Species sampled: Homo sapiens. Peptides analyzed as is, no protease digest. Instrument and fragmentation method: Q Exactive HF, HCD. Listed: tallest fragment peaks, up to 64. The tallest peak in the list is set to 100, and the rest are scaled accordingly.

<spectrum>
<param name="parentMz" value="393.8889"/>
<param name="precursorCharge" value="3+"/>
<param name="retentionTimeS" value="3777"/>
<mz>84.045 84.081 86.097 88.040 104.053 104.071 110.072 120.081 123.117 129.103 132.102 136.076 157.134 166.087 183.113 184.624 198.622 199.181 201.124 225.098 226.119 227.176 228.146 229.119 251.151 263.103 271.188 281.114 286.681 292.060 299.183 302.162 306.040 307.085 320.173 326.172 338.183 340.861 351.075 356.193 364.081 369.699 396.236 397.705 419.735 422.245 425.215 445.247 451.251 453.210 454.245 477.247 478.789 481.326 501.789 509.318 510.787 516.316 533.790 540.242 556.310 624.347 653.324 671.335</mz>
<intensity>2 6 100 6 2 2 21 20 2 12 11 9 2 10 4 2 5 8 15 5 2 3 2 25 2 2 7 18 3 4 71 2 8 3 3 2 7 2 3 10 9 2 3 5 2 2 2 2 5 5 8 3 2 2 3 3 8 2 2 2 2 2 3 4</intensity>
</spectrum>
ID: RAAPLDSIHSL (prob. 0.99)
Modified residues: none
Elemental formula: C51H86N16O16
Calculated mass: 1178.6408 Da
Bonds covered: 7 of 10
Protein match: Fatty acid synthase (FASN, P49327)
Residues: 2275-2285
Organism: Homo sapiens
Fragment annotation: [(86.097, "immonium L/I"), (88.040, "immonium D"), (110.072, "immonium H"), (132.102, "y1"), (198.622, "b4^2+"), (201.124, "y2-H2O"), (225.098, "internal HS"), (228.146, "b2"), (229.119, "internal LD"), (251.151, "internal IH"), (271.188, "a3"), (299.183, "b3"), (326.172, "internal PLD"), (338.183, "y3-H2O"), (356.193, "y3"), (396.236, "b4"), (425.215, "internal SIHS"), (453.210, "internal DSIH"), (481.326, "a5"), (509.318, "b5"), (556.310, "y5"), (624.347, "b6"), (653.324, "y6-H2O"), (671.335, "y6")]